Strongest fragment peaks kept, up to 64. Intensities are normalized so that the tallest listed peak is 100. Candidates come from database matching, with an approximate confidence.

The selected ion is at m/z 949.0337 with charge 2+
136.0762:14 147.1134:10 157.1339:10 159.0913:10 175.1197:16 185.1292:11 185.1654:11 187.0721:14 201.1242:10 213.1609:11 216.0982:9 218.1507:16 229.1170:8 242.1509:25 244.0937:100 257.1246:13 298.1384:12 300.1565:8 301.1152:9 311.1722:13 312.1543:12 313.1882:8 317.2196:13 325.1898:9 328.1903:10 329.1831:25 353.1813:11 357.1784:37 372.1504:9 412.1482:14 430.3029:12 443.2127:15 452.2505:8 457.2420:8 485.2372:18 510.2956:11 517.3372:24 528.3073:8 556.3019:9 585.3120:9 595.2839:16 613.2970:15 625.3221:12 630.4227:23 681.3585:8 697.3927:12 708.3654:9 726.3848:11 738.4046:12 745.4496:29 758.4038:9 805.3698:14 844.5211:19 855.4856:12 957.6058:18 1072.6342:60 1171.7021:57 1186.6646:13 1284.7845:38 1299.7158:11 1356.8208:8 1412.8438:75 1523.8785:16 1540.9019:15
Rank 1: GDALQGALVDLVDLSLVAK - 0.99
Chemical formula: C84H145N21O28
Calculated mass: 1896.0568 Da
Precursor error: -2.1 ppm
Explained intensity: 74%
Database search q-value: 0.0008
Species: Streptomyces rimosus
Residues the ladder does not order: G1-A3, G6-A7
Peak assignments: 147.1134 (y1), 157.1339 (int(AL-CO)), 185.1292 (int(AL)), 185.1654 (int(LV-CO)), 187.0721 (int(DA)), 201.1242 (y2-NH3), 213.1609 (int(LV)), 216.0982 (a3), 218.1507 (y2), 242.1509 (int(LQ)), 244.0937 (b3), 257.1246 (int(QGA)), 300.1565 (int(DAL)), 313.1882 (int(ALQ)), 317.2196 (y3), 328.1903 (int(LVD)), 329.1831 (a4), 357.1784 (b4), 430.3029 (y4), 443.2127 (int(DLVD)), 457.2420 (a5), 485.2372 (b5), 517.3372 (y5), 528.3073 (y10-NH3(2+)), 595.2839 (b7-H2O), 613.2970 (b7), 630.4227 (y6), 708.3654 (b8-H2O), 726.3848 (b8), 745.4496 (y7), 844.5211 (y8), 957.6058 (y9), 1072.6342 (y10), 1171.7021 (y11), 1284.7845 (y12), 1412.8438 (y14), 1523.8785 (y15-NH3), 1540.9019 (y15)

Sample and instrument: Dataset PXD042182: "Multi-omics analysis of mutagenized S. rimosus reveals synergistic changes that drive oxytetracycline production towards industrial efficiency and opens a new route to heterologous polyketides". Organism(s): Streptomyces rimosus subsp. rimosus. Experimental condition: material: cells. The peptides come from proteins digested with trypsin. Measured on Q Exactive HF. Note that fragments of known charge are reported as if singly charged.